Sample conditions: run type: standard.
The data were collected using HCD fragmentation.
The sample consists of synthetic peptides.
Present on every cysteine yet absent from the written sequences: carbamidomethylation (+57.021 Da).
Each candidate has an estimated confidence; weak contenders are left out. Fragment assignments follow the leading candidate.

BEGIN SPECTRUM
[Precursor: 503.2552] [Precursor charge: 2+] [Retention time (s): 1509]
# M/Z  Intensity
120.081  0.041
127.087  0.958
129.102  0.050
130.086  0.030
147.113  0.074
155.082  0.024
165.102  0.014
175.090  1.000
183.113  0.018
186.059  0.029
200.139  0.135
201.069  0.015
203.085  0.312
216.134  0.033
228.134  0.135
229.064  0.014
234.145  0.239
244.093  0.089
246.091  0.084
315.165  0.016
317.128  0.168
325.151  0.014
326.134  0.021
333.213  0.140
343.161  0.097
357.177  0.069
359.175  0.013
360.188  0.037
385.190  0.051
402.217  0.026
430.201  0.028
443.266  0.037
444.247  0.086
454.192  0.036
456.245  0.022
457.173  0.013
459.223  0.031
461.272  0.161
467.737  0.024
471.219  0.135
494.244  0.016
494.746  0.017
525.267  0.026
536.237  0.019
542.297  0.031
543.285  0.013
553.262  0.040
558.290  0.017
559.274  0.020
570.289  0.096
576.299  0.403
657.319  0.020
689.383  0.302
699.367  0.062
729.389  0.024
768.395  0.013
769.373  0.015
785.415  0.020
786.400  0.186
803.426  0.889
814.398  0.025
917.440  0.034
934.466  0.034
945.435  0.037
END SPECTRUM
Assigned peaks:
- y1-H2O, 129.102
- y1-NH3, 130.086
- y1, 147.113
- a2, 175.090
- int NL-CO, 200.139
- b2, 203.085
- y2-H2O, 216.134
- int NL, 228.134
- y2, 234.145
- int DQ, 244.093
- int MN, 246.091
- int QVS, 315.165
- b3, 317.128
- y3, 333.213
- int NLD, 343.161
- int LDQ, 357.177
- int MNL, 359.175
- y7²⁺, 402.217
- y4-H2O, 443.266
- y4-NH3, 444.247
- int LDQV, 456.245
- y8-NH3²⁺, 459.223
- y4, 461.272
- y8²⁺, 467.737
- int NLDQ, 471.219
- precursor-NH3²⁺, 494.746
- y5-H2O, 558.290
- y5-NH3, 559.274
- y5, 576.299
- y6, 689.383
- y7-H2O, 785.415
- y7-NH3, 786.400
- y7, 803.426
- y8-NH3, 917.440
- y8, 934.466
Rank 1: AMNLDQVSK
Certainty: 0.99
Other candidates: none
Formula: C41H72N12O15S; Monoisotopic mass: 1004.4961 Da; Mass error: -0.2 ppm; Share of listed intensity explained: 75%; Bonds covered: 8 of 8; Order not shown by the fragments: none